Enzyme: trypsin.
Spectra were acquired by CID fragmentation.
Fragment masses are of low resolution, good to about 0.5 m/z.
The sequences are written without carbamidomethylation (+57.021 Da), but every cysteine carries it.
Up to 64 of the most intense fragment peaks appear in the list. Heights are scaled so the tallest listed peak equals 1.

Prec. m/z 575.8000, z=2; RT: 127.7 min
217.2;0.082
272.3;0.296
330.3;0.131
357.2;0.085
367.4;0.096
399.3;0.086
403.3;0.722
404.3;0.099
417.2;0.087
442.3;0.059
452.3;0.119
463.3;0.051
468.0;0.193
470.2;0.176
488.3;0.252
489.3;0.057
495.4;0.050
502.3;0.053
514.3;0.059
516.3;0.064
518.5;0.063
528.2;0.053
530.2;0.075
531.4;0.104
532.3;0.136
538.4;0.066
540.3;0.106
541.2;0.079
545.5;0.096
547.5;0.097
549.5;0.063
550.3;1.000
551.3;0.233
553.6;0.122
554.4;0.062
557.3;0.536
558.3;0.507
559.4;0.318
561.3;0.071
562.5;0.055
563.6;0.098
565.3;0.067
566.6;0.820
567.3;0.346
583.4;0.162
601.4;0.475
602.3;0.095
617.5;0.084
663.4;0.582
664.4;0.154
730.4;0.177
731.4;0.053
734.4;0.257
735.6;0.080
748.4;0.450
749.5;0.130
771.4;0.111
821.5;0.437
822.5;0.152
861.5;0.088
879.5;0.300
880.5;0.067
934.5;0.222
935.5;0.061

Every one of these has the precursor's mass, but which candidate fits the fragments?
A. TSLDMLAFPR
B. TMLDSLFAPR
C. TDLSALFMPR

C, which is TDLSALFMPR. Matched b and y fragment ions: 5 for A, 3 for B and 16 for C.

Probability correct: 0.99
Annotation: 550.3 (y4), 566.6 (prec-H2O 2+), 403.3 (y3), 663.4 (y5), 601.4 (b6), 748.4 (b7), 821.5 (y7), 879.5 (b8), 272.3 (y2), 734.4 (y6), 488.3 (b5), 551.3 (y4 M+1), 934.5 (y8), 468.0 (y8 2+), 730.4 (b7-H2O), 470.2 (b5-H2O), 583.4 (b6-H2O), 664.4 (y5 M+1), 822.5 (y7 M+1), 532.3 (y4-H2O), 330.3 (b3), 749.5 (b7 M+1), 404.3 (y3 M+1), 602.3 (b6 M+1), 861.5 (b8-H2O), 417.2 (b4), 399.3 (b4-H2O), 217.2 (b2), 735.6 (y6 M+1), 880.5 (b8 M+1), 516.3 (y9-H2O 2+), 935.5 (y8 M+1), 489.3 (b5 M+1)